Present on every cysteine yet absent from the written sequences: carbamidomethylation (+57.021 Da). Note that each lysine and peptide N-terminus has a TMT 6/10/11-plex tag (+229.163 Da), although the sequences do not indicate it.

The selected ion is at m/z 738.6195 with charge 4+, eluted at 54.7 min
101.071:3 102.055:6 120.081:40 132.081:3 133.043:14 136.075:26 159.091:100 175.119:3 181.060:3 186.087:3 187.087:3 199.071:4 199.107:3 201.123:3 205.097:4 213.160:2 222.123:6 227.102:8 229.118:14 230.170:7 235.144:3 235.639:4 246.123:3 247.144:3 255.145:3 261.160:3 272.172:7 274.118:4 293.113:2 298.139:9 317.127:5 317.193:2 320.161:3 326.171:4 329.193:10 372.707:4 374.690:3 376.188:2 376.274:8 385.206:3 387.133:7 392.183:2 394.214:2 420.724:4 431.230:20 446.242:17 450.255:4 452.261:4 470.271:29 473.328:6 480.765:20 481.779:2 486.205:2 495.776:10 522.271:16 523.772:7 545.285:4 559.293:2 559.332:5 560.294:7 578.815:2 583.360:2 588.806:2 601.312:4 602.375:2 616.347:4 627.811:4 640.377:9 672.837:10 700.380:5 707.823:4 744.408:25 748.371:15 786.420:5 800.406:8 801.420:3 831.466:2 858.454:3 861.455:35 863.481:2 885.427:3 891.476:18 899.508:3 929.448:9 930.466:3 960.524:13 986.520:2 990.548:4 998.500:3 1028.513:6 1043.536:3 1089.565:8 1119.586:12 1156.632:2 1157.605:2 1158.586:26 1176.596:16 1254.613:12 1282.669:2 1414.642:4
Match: DTLGQFVEYVGVCPEVECGLPTPR
Chance of being right: 99%
Chemical formula: C127[13C]4H204N31[15N]O41S2 | Theoretical neutral mass: 2950.4408 Da | Precursor mass error: +2.7 ppm | Bond coverage: 17 of 23 | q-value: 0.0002 | Source protein: DUF1722 domain-containing protein (DQK91_11510, A0A6P1ZGQ4) | Measured neutral mass: 2950.449 Da | Order not shown by the fragments: D1-T2, Y9-V12, P14-E15, P21-T22
Ion assignments: 175.119 [y(1)], 272.172 [y(2)], 470.271 [y(4)], 235.639 [y(4)++], 583.360 [y(5)], 640.377 [y(6)], 800.406 [y(7)], 929.448 [y(8)], 1028.513 [y(9)], 1254.613 [y(11)], 627.811 [y(11)++], 1414.642 [y(12)], 707.823 [y(12)++], 446.242 [b(2)], 559.332 [b(3)], 616.347 [b(4)], 744.408 [b(5)], 891.476 [b(6)], 990.548 [b(7)], 1119.586 [b(8)], 255.145 [y(2)-NH3], 452.261 [y(4)-H2O], 863.481 [a(6)], 317.127 [int. GVC], 320.161 [int. YVG], 326.171 [int. PEV], 376.188 [int. FVE], 387.133 [int. CPE], 392.183 [int. VEY], 101.071 [imm(Q)], 102.055 [imm(E)], 120.081 [imm(F)], 133.043 [imm(C(cam))], 136.075 [imm(Y)], 230.170 [intact tag]

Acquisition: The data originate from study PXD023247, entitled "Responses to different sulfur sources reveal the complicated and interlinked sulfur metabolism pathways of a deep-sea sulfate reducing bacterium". The sample was sourced from Oceanidesulfovibrio marinus. Recorded for this sample: run type: fraction series; strain: CS1; material: cells. Enzymatic digestion was performed using trypsin. Which instrument and fragmentation? Q Exactive Plus and HCD.